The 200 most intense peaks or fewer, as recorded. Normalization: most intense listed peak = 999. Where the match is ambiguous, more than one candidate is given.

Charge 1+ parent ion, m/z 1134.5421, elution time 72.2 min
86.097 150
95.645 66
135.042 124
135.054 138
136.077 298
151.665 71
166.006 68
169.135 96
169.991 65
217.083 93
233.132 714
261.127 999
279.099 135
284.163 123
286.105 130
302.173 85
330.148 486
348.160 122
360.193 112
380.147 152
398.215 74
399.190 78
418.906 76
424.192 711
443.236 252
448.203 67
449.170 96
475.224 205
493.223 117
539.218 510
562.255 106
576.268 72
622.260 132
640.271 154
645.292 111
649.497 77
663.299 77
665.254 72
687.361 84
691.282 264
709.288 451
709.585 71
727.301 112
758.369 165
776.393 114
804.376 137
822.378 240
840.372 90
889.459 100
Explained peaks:
  261.127 b2
  424.192 b3
  539.218 b4
  640.271 b5
  727.301 b6
  840.372 b7
  360.193 b3-CH4SO
  475.224 b4-CH4SO
  576.268 b5-CH4SO
  622.260 b5-H2O
  663.299 b6-CH4SO
  709.288 b6-H2O
  822.378 b7-H2O
  233.132 a2
  217.083 int. DT
  279.099 int. YD
  284.163 int. TSI-H2O
  302.173 int. TSI
  380.147 int. YDT
  86.097 Imm-L/I
  136.077 Imm-Y
Assignment: M[+15.9949]LYDTSILY
Reliability: 99%
Modified residues: oxidation on M1
Elemental formula: C52H79N9O17S
Mass error: +3.0 ppm
Bond coverage: 6 of 8
Residues whose order the peaks leave open: M1-L2, L8-Y9

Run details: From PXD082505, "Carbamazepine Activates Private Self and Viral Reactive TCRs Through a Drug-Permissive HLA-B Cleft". Sample source (organism): Homo sapiens. The study asks whether carbamazepine changes the HLA class I peptide repertoire of risk and non-risk HLA-B alleles, as part of explaining allele- and T-cell receptor-dependent carbamazepine hypersensitivity. Monoallelic 721.221 cells expressing HLA-B*15:02, HLA-B*57:01, HLA-B*58:01 or a B*58:01 T45M/E46A mutant were cultured without drug, with carbamazepine or with abacavir. Their HLA-bound peptides were profiled by immunopeptidomics (MAPPs). Sample conditions: strain: 721.221 B-lymphoblastoid cell line (monoallelic HLA); material: cells; genotype: HLA-B*15:02; treatment: no drug; extract: HLA class I-bound peptides (W6/32 immunoprecipitation, acid elution). The peptides under study were measured in the absence of a protease digestion step. MS/MS on Orbitrap Fusion, fragmentation by HCD.